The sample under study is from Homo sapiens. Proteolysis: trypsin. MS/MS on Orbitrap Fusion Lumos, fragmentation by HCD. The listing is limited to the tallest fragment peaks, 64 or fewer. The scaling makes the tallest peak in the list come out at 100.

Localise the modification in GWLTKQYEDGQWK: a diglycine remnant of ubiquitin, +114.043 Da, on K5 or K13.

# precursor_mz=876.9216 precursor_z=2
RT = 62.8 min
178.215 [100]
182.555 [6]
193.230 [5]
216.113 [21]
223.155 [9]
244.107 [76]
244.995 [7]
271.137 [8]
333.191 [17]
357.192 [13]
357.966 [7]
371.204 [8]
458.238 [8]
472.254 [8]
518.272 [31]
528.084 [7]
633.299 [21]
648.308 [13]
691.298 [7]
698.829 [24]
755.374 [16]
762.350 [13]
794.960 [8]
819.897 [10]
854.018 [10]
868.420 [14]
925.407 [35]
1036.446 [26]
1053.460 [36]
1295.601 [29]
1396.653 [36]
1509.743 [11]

Evidence: y4 at 518.272, y7 at 925.407 and y8 at 1053.460. Fits K5. Does not fit K13. The site is K5: GWLTK[GG]QYEDGQWK.

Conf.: almost certain
What each peak is: a2 at 216.113 | b2 at 244.107 | y2 at 333.191 | b3 at 357.192 | K[GG]Q internal at 371.204 | b4 at 458.238 | TK[GG]Q internal at 472.254 | y4 at 518.272 | y5 at 633.299 | y9 2+ at 648.308 | y10 2+ at 698.829 | y11 2+ at 755.374 | y6 at 762.350 | precursor-NH3 2+ at 868.420 | y7 at 925.407 | y8-NH3 at 1036.446 | y8 at 1053.460 | y9 at 1295.601 | y10 at 1396.653 | y11 at 1509.743